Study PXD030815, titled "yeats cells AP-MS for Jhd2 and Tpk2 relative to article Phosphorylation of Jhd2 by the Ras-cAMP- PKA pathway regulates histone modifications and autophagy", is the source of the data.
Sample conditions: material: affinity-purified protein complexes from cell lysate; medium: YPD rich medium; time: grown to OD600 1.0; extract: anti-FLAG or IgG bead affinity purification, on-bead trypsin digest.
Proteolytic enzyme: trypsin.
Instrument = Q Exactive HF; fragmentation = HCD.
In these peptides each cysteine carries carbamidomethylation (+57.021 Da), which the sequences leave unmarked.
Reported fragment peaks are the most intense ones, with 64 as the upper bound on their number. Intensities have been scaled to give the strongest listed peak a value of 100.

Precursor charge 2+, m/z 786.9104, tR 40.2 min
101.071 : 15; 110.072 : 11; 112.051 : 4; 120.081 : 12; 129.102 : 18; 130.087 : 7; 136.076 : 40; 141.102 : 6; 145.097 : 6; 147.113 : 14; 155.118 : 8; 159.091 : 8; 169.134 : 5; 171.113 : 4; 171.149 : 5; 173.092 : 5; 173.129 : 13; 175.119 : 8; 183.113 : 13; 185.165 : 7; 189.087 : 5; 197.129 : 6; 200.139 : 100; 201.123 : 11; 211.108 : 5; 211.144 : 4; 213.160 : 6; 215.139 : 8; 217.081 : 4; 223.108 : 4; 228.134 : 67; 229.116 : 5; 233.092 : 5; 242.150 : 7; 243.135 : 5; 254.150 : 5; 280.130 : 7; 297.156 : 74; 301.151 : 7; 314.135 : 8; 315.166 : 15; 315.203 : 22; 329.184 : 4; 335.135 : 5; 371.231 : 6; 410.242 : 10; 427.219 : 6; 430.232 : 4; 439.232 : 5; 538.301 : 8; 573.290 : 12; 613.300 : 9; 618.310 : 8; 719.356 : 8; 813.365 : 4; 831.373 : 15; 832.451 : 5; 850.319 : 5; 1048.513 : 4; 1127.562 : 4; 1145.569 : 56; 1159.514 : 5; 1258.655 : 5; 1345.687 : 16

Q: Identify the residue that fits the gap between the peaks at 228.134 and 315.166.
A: The two peaks differ by 87.032; this matches serine (S), residue mass 87.032.

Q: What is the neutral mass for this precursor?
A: Taking the proton mass 1.00728 off the m/z and then multiplying by 2 gives 1571.806 Da.

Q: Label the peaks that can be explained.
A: 129.102 is y1-H2O, 130.087 is y1-NH3, 147.113 is y1, 189.087 is internal TS, 197.129 is internal LT-H2O, 200.139 is a2, 201.123 is y2-NH3, 211.108 is b2-NH3, 211.144 is internal LP, 215.139 is internal LT, 217.081 is internal TD, 228.134 is b2, 297.156 is b3-H2O, 314.135 is internal PTD, 315.166 is b3, 315.203 is y3, 410.242 is b4-H2O, 427.219 is internal LPTD, 430.232 is y4, 573.290 is y11²⁺, 618.310 is y6, 719.356 is y7, 1048.513 is y10, 1127.562 is y11-H2O, 1145.569 is y11, 1258.655 is y12, 1345.687 is y13

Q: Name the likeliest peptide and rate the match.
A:
  NISLPTDLTSTDPAK, confident, 99%

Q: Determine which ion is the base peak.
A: Peak at m/z 200.139, assigned a2: the first 2 residues (NI), charge 1+, minus CO.